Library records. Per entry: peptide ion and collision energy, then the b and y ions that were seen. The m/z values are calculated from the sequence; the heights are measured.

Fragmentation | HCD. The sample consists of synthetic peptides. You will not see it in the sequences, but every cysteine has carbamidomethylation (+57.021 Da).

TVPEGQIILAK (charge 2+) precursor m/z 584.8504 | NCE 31
mz 147.113 abund 7 [y1]
mz 201.123 abund 11 [b2]
mz 218.150 abund 7 [y2]
mz 331.234 abund 6 [y3]
mz 444.318 abund 5 [y4]
mz 484.792 abund 100 [y9²⁺]
mz 557.402 abund 3 [y5]
mz 742.482 abund 18 [y7]
mz 871.525 abund 11 [y8]
mz 968.578 abund 24 [y9]

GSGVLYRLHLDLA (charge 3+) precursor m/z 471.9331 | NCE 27
mz 145.061 abund 32 [b2]
mz 202.082 abund 2 [b3]
mz 203.139 abund 15 [y2]
mz 301.151 abund 4 [b4]
mz 318.166 abund 2 [y3]
mz 414.235 abund 3 [b5]
mz 431.250 abund 3 [y4]
mz 492.275 abund 5 [b9²⁺]
mz 500.782 abund 8 [y8²⁺]
mz 548.817 abund 6 [b10²⁺]
mz 557.324 abund 36 [y9²⁺]
mz 568.309 abund 4 [y5]
mz 606.330 abund 45 [b11²⁺]
mz 635.369 abund 100 [y11²⁺]
mz 662.872 abund 10 [b12²⁺]
mz 678.885 abund 2 [y12²⁺]
mz 1000.557 abund 5 [y8]
mz 1113.641 abund 3 [y9]

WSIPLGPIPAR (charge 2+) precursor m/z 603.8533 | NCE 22
mz 274.119 abund 17 [b2]
mz 343.209 abund 8 [y3]
mz 387.203 abund 11 [b3]
mz 410.756 abund 70 [y8²⁺]
mz 467.298 abund 22 [y9²⁺]
mz 484.255 abund 2 [b4]
mz 553.346 abund 10 [y5]
mz 597.340 abund 2 [b5]
mz 610.367 abund 13 [y6]
mz 654.361 abund 3 [b6]
mz 723.451 abund 3 [y7]
mz 820.504 abund 100 [y8]
mz 864.498 abund 2 [b8]
mz 933.588 abund 4 [y9]
mz 1020.620 abund 3 [y10]

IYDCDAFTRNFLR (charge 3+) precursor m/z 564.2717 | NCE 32
mz 175.119 abund 8 [y1]
mz 277.155 abund 4 [b2]
mz 392.182 abund 1 [b3]
mz 477.269 abund 1 [y7²⁺]
mz 512.788 abund 23 [y8²⁺]
mz 570.301 abund 6 [y9²⁺]
mz 650.317 abund 38 [y10²⁺]
mz 707.830 abund 100 [y11²⁺]
mz 789.362 abund 79 [y12²⁺]

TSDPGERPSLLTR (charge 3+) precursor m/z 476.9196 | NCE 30
mz 175.119 abund 3 [y1]
mz 189.087 abund 5 [b2]
mz 304.114 abund 2 [b3]
mz 421.764 abund 2 [y7²⁺]
mz 514.796 abund 8 [y9²⁺]
mz 563.322 abund 100 [y10²⁺]
mz 620.836 abund 8 [y11²⁺]
mz 664.352 abund 7 [y12²⁺]
mz 686.420 abund 2 [y6]

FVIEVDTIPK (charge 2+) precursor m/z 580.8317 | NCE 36
mz 147.113 abund 7 [y1]
mz 244.166 abund 100 [y2]
mz 247.144 abund 56 [b2]
mz 357.250 abund 8 [y3]
mz 360.228 abund 4 [b3]
mz 458.297 abund 10 [y4]
mz 489.271 abund 3 [b4]
mz 573.324 abund 9 [y5]
mz 672.393 abund 21 [y6]
mz 801.435 abund 20 [y7]
mz 914.519 abund 23 [y8]
mz 1013.588 abund 2 [y9]

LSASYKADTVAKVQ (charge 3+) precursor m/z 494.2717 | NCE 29
mz 147.076 abund 100 [y1]
mz 201.123 abund 23 [b2]
mz 246.145 abund 24 [y2]
mz 374.240 abund 9 [y3]
mz 445.277 abund 19 [y4]
mz 480.280 abund 7 [y9²⁺]
mz 544.345 abund 5 [y5]
mz 561.811 abund 7 [y10²⁺]
mz 605.327 abund 18 [y11²⁺]
mz 618.335 abund 97 [b12²⁺]
mz 640.846 abund 40 [y12²⁺]
mz 667.869 abund 72 [b13²⁺]
mz 684.362 abund 50 [y13²⁺]
mz 760.420 abund 6 [y7]
mz 831.457 abund 10 [y8]
mz 836.415 abund 4 [b8]
mz 937.463 abund 2 [b9]
mz 959.552 abund 3 [y9]

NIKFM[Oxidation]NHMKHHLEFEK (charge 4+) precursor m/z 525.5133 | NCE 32
mz 147.113 abund 79 [y1]
mz 228.134 abund 40 [b2]
mz 276.155 abund 13 [y2]
mz 401.708 abund 67 [y6²⁺]
mz 423.224 abund 28 [y3]
mz 451.221 abund 10 [b7²⁺]
mz 470.238 abund 12 [y7²⁺]
mz 503.298 abund 9 [b4]
mz 516.596 abund 5 [b12³⁺]
mz 516.741 abund 19 [b8²⁺]
mz 552.266 abund 36 [y4]
mz 559.610 abund 6 [b13³⁺]
mz 581.941 abund 46 [y13³⁺]
mz 599.805 abund 6 [y9²⁺]
mz 608.633 abund 9 [b14³⁺]
mz 624.640 abund 100 [y14³⁺]
mz 651.647 abund 14 [b15³⁺]
mz 662.334 abund 19 [y15³⁺]
mz 665.350 abund 41 [y5]
mz 725.356 abund 10 [y11²⁺]
mz 798.874 abund 18 [y12²⁺]
mz 802.409 abund 23 [y6]
mz 872.408 abund 19 [y13²⁺]
mz 939.468 abund 13 [y7]

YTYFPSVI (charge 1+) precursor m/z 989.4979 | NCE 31
mz 132.102 abund 2 [y1]
mz 231.170 abund 25 [y2]
mz 265.118 abund 31 [b2]
mz 318.202 abund 9 [y3]
mz 415.255 abund 100 [y4]
mz 428.182 abund 22 [b3]
mz 562.324 abund 21 [y5]
mz 575.250 abund 4 [b4]
mz 858.403 abund 2 [b7]

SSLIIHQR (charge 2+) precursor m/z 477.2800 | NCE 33
mz 175.071 abund 12 [b2]
mz 175.119 abund 17 [y1]
mz 277.164 abund 8 [y4²⁺]
mz 288.155 abund 20 [b3]
mz 303.178 abund 15 [y2]
mz 333.706 abund 9 [y5²⁺]
mz 390.248 abund 9 [y6²⁺]
mz 401.239 abund 9 [b4]
mz 433.764 abund 6 [y7²⁺]
mz 440.236 abund 57 [y3]
mz 514.324 abund 1 [b5]
mz 553.320 abund 100 [y4]
mz 666.405 abund 67 [y5]
mz 779.489 abund 19 [y6]
mz 866.521 abund 3 [y7]